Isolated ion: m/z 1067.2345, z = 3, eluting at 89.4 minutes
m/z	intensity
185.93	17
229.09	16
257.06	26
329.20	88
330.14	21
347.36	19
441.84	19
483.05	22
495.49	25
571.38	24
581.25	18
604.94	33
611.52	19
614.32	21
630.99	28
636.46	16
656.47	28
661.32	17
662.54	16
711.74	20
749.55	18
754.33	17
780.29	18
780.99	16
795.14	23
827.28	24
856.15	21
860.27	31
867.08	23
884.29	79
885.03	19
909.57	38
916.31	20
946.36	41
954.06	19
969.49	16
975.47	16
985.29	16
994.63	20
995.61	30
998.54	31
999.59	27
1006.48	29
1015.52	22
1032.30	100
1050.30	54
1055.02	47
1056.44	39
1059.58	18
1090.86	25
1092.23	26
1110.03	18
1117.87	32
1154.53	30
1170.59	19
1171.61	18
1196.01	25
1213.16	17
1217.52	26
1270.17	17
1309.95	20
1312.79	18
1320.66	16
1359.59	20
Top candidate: GAAEGDRVAGPIGGIVGGAVGGAVGGVN[+0.9840]GVLGIDPGR
Reliability: 80%
Measured neutral mass: 3198.682 Da
Marked peaks:
185.93	17	none
229.09	16	none
257.06	26	none
329.20	88	y3 or b4
330.14	21	none
347.36	19	none
441.84	19	none
483.05	22	none
495.49	25	none
571.38	24	none
581.25	18	none
604.94	33	b14^2+
611.52	19	none
614.32	21	y6
630.99	28	none
636.46	16	none
656.47	28	none
661.32	17	b15^2+
662.54	16	none
711.74	20	none
749.55	18	none
754.33	17	none
780.29	18	none
780.99	16	none
795.14	23	none
827.28	24	b9
856.15	21	none
860.27	31	none
867.08	23	none
884.29	79	b10
885.03	19	none
909.57	38	none
916.31	20	none
946.36	41	none
954.06	19	none
969.49	16	none
975.47	16	none
985.29	16	none
994.63	20	none
995.61	30	none
998.54	31	y10
999.59	27	none
1006.48	29	none
1015.52	22	none
1032.30	100	none
1050.30	54	none
1055.02	47	none
1056.44	39	none
1059.58	18	none
1090.86	25	none
1092.23	26	none
1110.03	18	y26^2+
1117.87	32	none
1154.53	30	y12
1170.59	19	none
1171.61	18	none
1196.01	25	none
1213.16	17	none
1217.52	26	none
1270.17	17	none
1309.95	20	none
1312.79	18	none
1320.66	16	none
1359.59	20	none

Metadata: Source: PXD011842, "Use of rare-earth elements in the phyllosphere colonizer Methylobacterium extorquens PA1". The sample is from Methylorubrum extorquens PA1. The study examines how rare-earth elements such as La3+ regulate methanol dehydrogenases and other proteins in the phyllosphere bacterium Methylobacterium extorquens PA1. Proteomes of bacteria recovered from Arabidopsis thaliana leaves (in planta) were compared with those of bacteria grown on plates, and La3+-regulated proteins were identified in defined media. Recorded for this sample: strain: PA1; material: bacterial cells; setting: in planta (Arabidopsis thaliana phyllosphere). The digest was prepared with trypsin. Fragment spectra were generated by HCD and measured on Orbitrap Fusion. Expect fragment mass errors of up to 0.5 m/z.